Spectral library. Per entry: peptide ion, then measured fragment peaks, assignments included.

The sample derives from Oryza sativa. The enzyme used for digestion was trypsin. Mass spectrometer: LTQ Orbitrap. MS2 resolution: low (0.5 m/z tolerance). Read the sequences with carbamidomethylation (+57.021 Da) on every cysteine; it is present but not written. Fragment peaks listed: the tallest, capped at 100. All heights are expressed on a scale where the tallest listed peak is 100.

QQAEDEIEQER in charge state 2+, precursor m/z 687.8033
'240.13','1'[b2-17] '304.15','3'[y2] '311.24','3'[b3-17] '430.02','1'
'431.07','3' '432.20','12'[y3] '439.37','1' '440.22','3'[b4-17]
'537.05','1' '543.22','1' '554.26','3'[b5-18] '555.16','3'[b5-17]
'559.79','3'[y9(2+)] '561.31','19'[y4] '572.00','1' '655.92','2'
'661.25','1' '666.31','1' '669.82','5' '670.52','5'
'673.80','1' '674.44','8'[y5] '678.91','100'[p-18(2+)] '679.61','1'
'779.05','1' '796.39','2'[b7-18] '797.18','10' '803.42','8'[y6]
'917.83','1' '918.49','10'[y7] '925.99','4' '1047.38','3'[y8]
'1118.51','4'[y9] '1183.40','2'[b10-17]
Reliability: 99%

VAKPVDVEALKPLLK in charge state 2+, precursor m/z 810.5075
'299.35','3'[b3] '369.14','3' '373.38','4'[y3] '440.32','3'
'452.38','10'[y4-18] '453.15','3' '465.27','3' '466.24','3'
'470.40','28'[y4] '471.42','4'[y4 M+1] '472.60','5' '482.63','3'
'483.31','16' '484.28','5' '495.35','5'[b5] '501.20','15'
'539.38','4' '580.42','4'[y5-18] '592.44','3'[b6-18] '593.41','3'
'598.50','16'[y5] '610.31','14'[b6] '611.33','32' '612.33','12'
'623.50','3' '629.28','19' '630.16','8' '635.48','3'
'636.39','3' '652.36','13'[y12-18(2+)] '653.20','9' '661.64','48'[y12(2+)]
'679.56','3' '680.41','5' '696.74','3' '709.46','11'[b7]
'711.52','9'[y6] '716.47','9'[y13-18(2+)] '717.15','10' '724.55','8'
'725.69','55'[y13(2+)] '730.52','9' '731.43','6' '737.63','18'[b14(2+)]
'739.26','3' '746.74','10' '760.88','5' '764.88','3'
'765.57','6'[y7-17] '782.54','12'[y7] '783.57','6'[y7 M+1] '791.66','8'
'792.69','5' '793.46','3' '797.67','3' '800.35','4'
'838.50','5'[b8] '852.48','10' '853.76','5' '893.55','6'[y8-18]
'909.67','4'[b9] '911.05','4' '911.73','14'[y8] '912.66','4'[y8 M+1]
'964.56','4' '965.51','6' '980.49','5' '989.55','84'
'990.53','53' '991.51','14' '1010.53','20'[y9] '1011.66','5'[y9 M+1]
'1022.60','29'[b10] '1023.65','7'[b10 M+1] '1034.45','4' '1100.57','11'
'1101.56','4' '1102.62','4' '1117.57','46' '1118.59','33'
'1119.64','7' '1125.52','12'[y10] '1126.69','3'[y10 M+1] '1150.61','28'[b11]
'1151.79','8'[b11 M+1] '1175.52','8' '1193.70','4' '1217.92','4'
'1245.40','7' '1246.48','4' '1273.62','9' '1274.68','10'
'1303.72','10'[y12-18] '1321.74','100'[y12] '1322.84','34'[y12 M+1] '1359.49','4'
'1360.67','4'[b13] '1471.54','5' '1472.62','7' '1473.69','5'
Reliability: 99%

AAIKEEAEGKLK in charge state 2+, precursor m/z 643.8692
'225.09','3' '240.18','2' '242.20','8'[y2-18] '255.87','2'
'260.29','8'[y2] '281.19','3' '299.12','2' '333.27','2'
'351.37','2' '370.31','2'[y3-18] '371.26','2' '384.26','4'[b4]
'427.31','4'[y4-18] '428.31','3' '434.41','2' '440.75','3'
'445.39','27'[y4] '446.48','4'[y4 M+1] '452.50','2' '488.59','2'
'495.32','10'[b5-18] '496.08','2' '498.20','3' '499.46','11'
'500.33','5' '505.37','3' '507.63','14' '508.56','3'
'513.33','15'[b5] '514.45','10' '515.44','13' '516.52','49'[y9(2+)]
'520.65','2' '524.53','2' '535.54','2' '556.23','3'
'557.03','10' '561.82','22' '562.46','10' '564.15','15'
'571.07','40'[b11(2+)] '572.23','3' '572.85','35'[y10(2+)] '573.48','18'
'574.52','10' '575.56','2' '579.92','21' '580.52','8'
'581.97','3' '587.45','6' '588.58','2' '605.00','3'
'608.63','15'[y11(2+)] '610.58','3' '624.43','3'[b6-18] '625.29','2'
'626.22','26' '627.23','5' '628.40','6'[y6-17] '631.92','8'
'635.06','56'[p-18(2+)] '665.43','3' '700.38','4' '713.36','12'[b7]
'714.33','5'[b7 M+1] '739.56','7' '756.34','12' '757.40','11'
'758.49','3' '759.53','4' '772.45','2' '773.91','4'
'774.51','39'[y7] '775.55','14'[y7 M+1] '824.34','7'[b8-18] '842.39','26'[b8]
'843.37','7'[b8 M+1] '867.59','9' '883.50','2' '885.46','32'
'886.58','11' '890.93','7' '899.32','9'[b9] '900.37','3'[b9 M+1]
'903.50','100'[y8] '904.47','31'[y8 M+1] '998.45','5' '1013.70','3'
'1027.41','29'[b10] '1028.53','11'[b10 M+1] '1031.58','32'[y9] '1032.62','9'[y9 M+1]
'1122.51','11' '1123.58','6' '1140.65','23'[b11] '1141.58','11'[b11 M+1]
'1144.71','4'[y10] '1158.55','4' '1159.77','3' '1163.44','2'
Reliability: 99%